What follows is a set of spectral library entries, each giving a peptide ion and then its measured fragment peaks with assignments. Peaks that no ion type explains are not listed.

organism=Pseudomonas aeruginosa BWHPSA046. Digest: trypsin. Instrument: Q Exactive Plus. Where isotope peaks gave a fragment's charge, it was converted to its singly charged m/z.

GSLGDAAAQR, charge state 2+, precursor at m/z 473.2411
84.045,4 Q-NH3 immonium
86.097,100 L/I immonium
101.071,3 Q immonium
117.066,3 a2
127.051,3 b2-H2O
143.118,8 int LG-CO
145.061,5 b2
158.092,2 y1-NH3
171.113,2 int LG
173.129,7 int SL-CO
175.119,22 y1
201.124,4 int SL
240.134,12 b3-H2O
244.093,2 int GDA
357.185,2 y3-NH3
374.212,8 y3
445.251,14 y4
516.289,27 y5
631.315,15 y6
688.337,78 y7
801.414,4 y8
Probability correct: 99%